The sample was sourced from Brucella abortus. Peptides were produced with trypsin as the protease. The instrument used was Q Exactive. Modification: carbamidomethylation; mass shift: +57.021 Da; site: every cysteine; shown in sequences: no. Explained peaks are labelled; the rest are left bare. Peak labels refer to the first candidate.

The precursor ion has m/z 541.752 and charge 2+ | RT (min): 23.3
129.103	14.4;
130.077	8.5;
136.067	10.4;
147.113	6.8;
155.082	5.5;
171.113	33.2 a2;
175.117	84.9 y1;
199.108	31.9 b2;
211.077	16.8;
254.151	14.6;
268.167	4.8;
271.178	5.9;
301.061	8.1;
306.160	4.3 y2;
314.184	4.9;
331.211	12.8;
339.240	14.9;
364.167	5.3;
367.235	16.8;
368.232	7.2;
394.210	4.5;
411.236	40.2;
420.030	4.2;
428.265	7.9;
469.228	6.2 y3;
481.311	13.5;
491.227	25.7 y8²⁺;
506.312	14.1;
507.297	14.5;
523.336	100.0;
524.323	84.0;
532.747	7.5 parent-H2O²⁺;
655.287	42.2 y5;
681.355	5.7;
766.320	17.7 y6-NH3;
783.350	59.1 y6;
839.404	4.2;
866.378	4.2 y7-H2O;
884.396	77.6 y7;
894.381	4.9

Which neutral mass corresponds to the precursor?
From (m/z − 1.00728) × 2 we get 1081.489 Da.

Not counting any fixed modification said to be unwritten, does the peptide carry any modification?
Modifications to report: none.

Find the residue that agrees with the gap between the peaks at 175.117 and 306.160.
The step is 131.043; methionine (M) has residue mass 131.040 and matches it.

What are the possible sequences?
TPTQDAYMR 0.99

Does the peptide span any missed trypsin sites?
The peptide contains none.

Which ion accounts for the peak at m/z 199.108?
mz=199.108; ion=b2; description=the first 2 residues (TP), charge 1+

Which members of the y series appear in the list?
y1, y2, y3, y5, y6, y7 and y8.